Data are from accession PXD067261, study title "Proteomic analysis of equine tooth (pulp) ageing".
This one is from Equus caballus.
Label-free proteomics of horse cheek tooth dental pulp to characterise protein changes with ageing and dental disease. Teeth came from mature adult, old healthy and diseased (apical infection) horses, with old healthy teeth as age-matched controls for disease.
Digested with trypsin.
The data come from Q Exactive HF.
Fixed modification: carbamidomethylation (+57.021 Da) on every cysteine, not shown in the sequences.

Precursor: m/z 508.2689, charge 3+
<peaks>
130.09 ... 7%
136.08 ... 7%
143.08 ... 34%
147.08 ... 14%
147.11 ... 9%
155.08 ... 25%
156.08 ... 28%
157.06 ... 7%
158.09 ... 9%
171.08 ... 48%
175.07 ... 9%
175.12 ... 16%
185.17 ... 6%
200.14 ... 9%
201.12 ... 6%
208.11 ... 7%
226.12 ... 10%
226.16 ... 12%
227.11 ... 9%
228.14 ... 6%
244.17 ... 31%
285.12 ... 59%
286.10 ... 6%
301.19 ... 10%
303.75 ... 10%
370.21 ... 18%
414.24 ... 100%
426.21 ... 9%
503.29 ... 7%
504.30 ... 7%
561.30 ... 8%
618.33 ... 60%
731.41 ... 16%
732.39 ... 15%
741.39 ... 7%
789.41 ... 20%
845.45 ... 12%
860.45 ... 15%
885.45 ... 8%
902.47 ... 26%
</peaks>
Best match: SSADLKAPVEVAQAH (prob. 90%)
PTMs: none | Formula: C65H107N19O23 | Calculated mass: 1521.7787 Da | Precursor error: +4.0 ppm | Share of listed intensity explained: 11% | Backbone bonds with an ion: 4 of 14 | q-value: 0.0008 | Species: Equus caballus
Explained peaks:
<peaks>
130.09 ... 7% [n/a]
136.08 ... 7% [n/a]
143.08 ... 34% [n/a]
147.08 ... 14% [a2]
147.11 ... 9% [n/a]
155.08 ... 25% [n/a]
156.08 ... 28% [y1]
157.06 ... 7% [b2-H2O]
158.09 ... 9% [n/a]
171.08 ... 48% [n/a]
175.07 ... 9% [b2]
175.12 ... 16% [n/a]
185.17 ... 6% [n/a]
200.14 ... 9% [n/a]
201.12 ... 6% [n/a]
208.11 ... 7% [n/a]
226.12 ... 10% [n/a]
226.16 ... 12% [n/a]
227.11 ... 9% [y2]
228.14 ... 6% [n/a]
244.17 ... 31% [n/a]
285.12 ... 59% [n/a]
286.10 ... 6% [n/a]
301.19 ... 10% [n/a]
303.75 ... 10% [n/a]
370.21 ... 18% [n/a]
414.24 ... 100% [n/a]
426.21 ... 9% [y4]
503.29 ... 7% [n/a]
504.30 ... 7% [n/a]
561.30 ... 8% [n/a]
618.33 ... 60% [n/a]
731.41 ... 16% [n/a]
732.39 ... 15% [n/a]
741.39 ... 7% [n/a]
789.41 ... 20% [n/a]
845.45 ... 12% [n/a]
860.45 ... 15% [n/a]
885.45 ... 8% [n/a]
902.47 ... 26% [n/a]
</peaks>